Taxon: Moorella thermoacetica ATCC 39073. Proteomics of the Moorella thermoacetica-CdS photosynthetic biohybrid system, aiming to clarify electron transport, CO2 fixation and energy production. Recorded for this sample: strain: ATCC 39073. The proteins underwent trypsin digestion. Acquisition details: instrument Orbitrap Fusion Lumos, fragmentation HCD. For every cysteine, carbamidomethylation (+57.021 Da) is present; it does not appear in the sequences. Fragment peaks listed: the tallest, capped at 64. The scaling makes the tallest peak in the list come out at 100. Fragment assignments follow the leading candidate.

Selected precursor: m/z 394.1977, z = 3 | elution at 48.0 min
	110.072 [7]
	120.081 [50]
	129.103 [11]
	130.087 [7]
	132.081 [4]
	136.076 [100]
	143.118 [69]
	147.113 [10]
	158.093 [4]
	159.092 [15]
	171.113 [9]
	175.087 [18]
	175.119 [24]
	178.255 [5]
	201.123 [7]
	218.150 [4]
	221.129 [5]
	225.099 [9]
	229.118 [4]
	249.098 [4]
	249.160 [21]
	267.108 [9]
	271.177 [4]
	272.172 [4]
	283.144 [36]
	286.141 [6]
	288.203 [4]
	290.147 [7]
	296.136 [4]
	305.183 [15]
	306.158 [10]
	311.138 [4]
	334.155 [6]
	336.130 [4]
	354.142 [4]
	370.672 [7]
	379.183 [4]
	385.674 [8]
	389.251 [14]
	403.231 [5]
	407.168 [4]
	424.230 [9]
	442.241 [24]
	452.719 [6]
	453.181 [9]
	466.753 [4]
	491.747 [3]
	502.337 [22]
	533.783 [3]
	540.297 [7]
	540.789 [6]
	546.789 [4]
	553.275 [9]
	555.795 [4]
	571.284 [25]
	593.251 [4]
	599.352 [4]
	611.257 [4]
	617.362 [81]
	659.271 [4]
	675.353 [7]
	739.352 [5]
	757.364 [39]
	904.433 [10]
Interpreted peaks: 147.113 is y1, 218.150 is y2, 305.183 is y3, 442.241 is y4, 571.284 is y5, 757.364 is y6, 379.183 is y6²⁺, 904.433 is y7, 452.719 is y7²⁺, 739.352 is b5, 129.103 is y1-H2O, 130.087 is y1-NH3, 201.123 is y2-NH3, 424.230 is y4-H2O, 553.275 is y5-H2O, 370.672 is y6-NH3²⁺, 249.160 is a2, 225.099 is HS internal, 249.098 is EH-H2O internal, 267.108 is EH internal, 283.144 is YF-CO internal, 296.136 is HSA internal, 311.138 is YF internal, 334.155 is FW internal, 336.130 is EHS-H2O internal, 354.142 is EHS internal, 110.072 is imm. H, 120.081 is imm. F, 136.076 is imm. Y, 159.092 is imm. W
Possible identities:
- IYFWEHSAK, 99%
Mods: none; Molecular formula: C58H77N13O14; Monoisotopic mass: 1179.5713 Da; Share of listed intensity explained: 56%; Bonds covered: 7 of 8; Source protein: DUF4352 domain-containing protein (Moth_0486, Q2RL73); Neutral mass: 1179.571 Da; Residues the ladder does not order: I1-Y2